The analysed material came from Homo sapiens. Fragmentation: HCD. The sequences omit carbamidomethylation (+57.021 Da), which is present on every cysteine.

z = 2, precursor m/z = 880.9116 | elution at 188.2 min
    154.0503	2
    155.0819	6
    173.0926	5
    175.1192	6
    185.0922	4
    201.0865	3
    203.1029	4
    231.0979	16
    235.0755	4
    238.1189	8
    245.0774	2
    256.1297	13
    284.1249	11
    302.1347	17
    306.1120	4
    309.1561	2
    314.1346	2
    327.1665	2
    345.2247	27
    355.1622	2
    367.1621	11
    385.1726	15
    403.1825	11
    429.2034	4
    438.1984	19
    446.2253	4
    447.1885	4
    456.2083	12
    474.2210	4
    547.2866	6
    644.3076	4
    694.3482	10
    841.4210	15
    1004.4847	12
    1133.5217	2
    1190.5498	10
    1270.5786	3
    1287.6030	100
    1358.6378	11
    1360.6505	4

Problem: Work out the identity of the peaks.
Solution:
y1 175.1192
y3 345.2247
y5 547.2866
y6 694.3482
y7 841.4210
y8 1004.4847
y9 1133.5217
y10 1190.5498
y11 1287.6030
y11²⁺ 644.3076
y12 1358.6378
b2 173.0926
b4 403.1825
b5 474.2210
y11-NH3 1270.5786
b2-H2O 155.0819
b3-H2O 256.1297
b4-H2O 385.1726
b5-H2O 456.2083
a5 446.2253
int TT-H2O 185.0922
int EA 201.0865
int TT 203.1029
int TE 231.0979
int PGE 284.1249
int TEA 302.1347
int EAPG 355.1622
int PGEY 447.1885

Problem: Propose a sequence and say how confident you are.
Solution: ATTEAPGEYFFSDGIR - 0.99